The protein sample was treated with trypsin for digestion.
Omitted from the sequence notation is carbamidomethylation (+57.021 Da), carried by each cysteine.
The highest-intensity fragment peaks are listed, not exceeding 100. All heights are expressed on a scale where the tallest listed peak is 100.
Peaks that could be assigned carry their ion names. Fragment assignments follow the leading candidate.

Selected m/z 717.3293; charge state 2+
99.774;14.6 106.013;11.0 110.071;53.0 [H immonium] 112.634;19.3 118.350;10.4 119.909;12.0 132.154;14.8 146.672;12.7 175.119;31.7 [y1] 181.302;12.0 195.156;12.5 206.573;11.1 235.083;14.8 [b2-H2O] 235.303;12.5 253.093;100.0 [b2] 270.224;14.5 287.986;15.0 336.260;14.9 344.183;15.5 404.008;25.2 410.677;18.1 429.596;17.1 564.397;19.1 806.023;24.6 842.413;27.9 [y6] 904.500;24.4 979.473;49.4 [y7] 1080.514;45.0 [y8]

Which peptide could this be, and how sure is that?
  DHTTHFNYKDR: 0.99